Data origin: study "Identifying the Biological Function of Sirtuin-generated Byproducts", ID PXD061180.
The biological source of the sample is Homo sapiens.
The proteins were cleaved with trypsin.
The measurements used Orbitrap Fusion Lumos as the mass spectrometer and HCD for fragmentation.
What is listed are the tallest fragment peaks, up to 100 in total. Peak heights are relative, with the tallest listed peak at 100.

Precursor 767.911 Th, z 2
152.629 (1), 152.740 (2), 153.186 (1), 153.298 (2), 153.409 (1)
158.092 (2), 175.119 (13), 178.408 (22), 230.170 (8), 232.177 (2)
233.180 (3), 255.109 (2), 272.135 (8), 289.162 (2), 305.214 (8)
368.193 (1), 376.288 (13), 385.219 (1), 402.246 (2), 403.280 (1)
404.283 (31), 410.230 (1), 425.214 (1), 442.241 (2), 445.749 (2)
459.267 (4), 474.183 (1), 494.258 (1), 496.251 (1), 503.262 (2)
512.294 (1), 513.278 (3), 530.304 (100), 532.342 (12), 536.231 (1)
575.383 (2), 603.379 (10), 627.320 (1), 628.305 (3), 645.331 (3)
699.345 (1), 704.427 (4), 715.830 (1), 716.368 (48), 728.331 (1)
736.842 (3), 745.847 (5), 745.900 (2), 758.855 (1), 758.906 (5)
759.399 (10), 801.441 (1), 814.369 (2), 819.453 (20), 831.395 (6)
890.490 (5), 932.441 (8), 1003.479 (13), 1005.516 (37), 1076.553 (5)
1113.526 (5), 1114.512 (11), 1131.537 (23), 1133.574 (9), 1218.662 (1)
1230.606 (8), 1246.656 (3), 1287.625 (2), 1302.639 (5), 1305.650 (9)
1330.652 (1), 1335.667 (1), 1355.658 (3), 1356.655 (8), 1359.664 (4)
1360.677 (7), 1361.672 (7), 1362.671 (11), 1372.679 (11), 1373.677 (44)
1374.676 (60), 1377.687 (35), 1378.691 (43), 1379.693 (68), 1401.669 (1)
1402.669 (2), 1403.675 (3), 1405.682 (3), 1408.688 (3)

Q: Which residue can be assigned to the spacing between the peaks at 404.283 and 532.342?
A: Spacing 128.059 -> glutamine (Q), residue mass 128.059.

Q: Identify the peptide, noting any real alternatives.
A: (tmtpro)-VQATDADAGLNR, probability 0.99

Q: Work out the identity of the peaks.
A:
mz,ion
158.092,y_1-17
175.119,y_1
272.135,y_2-17
289.162,y_2
305.214,intact tag
376.288,a_1
385.219,y_3-17
402.246,y_3
404.283,b_1
442.241,y_4-17
459.267,y_4
513.278,y_5-17
530.304,y_5
532.342,b_2
575.383,a_3
603.379,b_3
627.320,y_6-18
628.305,y_6-17
645.331,y_6
699.345,y_7-17
704.427,b_4
716.368,y_7
758.906,parent-18^2
759.399,parent-17^2
801.441,b_5-18
814.369,y_8-17
819.453,b_5
831.395,y_8
890.490,b_6
932.441,y_9
1003.479,y_10
1005.516,b_7
1076.553,b_8
1113.526,y_11-18
1114.512,y_11-17
1131.537,y_11
1133.574,b_9
1218.662,a_10
1246.656,b_10

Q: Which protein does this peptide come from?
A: Protocadherin Fat 1 (FAT1, Q14517), residues 3147 to 3158.

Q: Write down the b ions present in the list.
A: b1, b2, b3, b4, b5, b6, b7, b8, b9 and b10.

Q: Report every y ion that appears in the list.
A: y1, y2, y3, y4, y5, y6, y7, y8, y9, y10 and y11.